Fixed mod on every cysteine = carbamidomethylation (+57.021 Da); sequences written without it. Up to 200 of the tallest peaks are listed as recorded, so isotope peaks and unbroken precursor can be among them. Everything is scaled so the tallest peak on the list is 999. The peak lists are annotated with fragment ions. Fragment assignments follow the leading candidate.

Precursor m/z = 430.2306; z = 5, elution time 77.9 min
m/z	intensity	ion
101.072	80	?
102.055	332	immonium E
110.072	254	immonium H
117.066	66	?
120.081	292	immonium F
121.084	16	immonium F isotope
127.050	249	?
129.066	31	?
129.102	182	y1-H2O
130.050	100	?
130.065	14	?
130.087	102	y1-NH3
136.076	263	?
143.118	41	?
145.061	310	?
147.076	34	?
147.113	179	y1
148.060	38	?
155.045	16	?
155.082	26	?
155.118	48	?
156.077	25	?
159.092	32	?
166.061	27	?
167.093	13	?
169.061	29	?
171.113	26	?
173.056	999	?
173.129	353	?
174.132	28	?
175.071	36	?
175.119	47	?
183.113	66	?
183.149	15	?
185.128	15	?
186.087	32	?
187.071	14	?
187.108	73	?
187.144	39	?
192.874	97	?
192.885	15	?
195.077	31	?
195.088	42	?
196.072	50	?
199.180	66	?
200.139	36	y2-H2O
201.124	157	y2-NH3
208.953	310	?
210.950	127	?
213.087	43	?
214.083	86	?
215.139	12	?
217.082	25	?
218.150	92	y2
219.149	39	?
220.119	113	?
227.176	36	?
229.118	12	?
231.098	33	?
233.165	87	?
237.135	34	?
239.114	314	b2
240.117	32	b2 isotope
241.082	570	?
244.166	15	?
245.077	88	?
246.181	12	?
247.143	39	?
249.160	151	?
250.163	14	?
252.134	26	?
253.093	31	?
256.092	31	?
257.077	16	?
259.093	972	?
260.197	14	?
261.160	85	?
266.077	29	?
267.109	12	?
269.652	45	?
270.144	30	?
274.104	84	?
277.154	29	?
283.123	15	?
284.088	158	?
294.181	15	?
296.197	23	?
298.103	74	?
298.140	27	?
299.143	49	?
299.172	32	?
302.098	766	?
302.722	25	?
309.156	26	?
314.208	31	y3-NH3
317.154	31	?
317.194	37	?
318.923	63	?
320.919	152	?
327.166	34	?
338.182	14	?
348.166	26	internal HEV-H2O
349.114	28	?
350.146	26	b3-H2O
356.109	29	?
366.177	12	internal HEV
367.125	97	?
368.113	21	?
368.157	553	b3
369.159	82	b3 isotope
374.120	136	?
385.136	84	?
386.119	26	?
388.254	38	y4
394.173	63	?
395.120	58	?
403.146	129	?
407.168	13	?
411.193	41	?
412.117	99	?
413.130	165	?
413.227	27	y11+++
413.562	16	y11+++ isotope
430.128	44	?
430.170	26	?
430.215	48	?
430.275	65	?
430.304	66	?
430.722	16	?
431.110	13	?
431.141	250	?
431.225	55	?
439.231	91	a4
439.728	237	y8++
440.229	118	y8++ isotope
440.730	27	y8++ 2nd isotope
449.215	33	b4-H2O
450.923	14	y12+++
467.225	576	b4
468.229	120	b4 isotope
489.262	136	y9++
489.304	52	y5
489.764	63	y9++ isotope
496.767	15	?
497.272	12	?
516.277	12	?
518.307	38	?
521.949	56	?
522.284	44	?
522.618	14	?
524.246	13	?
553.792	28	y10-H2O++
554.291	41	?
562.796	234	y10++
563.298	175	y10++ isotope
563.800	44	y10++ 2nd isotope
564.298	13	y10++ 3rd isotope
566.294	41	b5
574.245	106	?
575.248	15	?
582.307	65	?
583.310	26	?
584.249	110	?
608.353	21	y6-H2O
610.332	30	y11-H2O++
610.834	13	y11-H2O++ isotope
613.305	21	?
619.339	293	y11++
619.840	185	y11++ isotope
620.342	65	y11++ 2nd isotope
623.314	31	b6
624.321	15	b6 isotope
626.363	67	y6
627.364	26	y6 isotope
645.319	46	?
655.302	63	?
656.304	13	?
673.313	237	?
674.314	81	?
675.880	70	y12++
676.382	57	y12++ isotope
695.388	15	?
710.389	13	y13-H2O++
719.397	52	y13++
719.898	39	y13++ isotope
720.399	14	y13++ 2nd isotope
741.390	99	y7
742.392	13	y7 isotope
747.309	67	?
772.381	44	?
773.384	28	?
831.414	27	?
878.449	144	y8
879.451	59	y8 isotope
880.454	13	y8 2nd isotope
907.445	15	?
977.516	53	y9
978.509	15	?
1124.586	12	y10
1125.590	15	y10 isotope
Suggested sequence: THEVVGSSLLFVHDHTGLAK (99%)
Mods: none; Calculated monoisotopic mass: 2146.1171 Da; Matched intensity: 36%; Bonds covered: 17 of 19; From protein: Inositol-trisphosphate 3-kinase C (ITPKC, Q96DU7); Protein's organism: Homo sapiens; Order not shown by the fragments: T1-H2, G17-L18

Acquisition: Sample origin: Homo sapiens. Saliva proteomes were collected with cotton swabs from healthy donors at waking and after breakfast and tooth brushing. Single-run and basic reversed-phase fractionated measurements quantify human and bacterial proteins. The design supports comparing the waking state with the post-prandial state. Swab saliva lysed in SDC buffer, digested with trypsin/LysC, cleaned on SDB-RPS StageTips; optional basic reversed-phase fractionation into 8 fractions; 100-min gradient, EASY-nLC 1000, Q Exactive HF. Experimental condition: material: saliva; clinical group: healthy; fraction: 2. Protease for the digest: trypsin. Fragmentation method: HCD.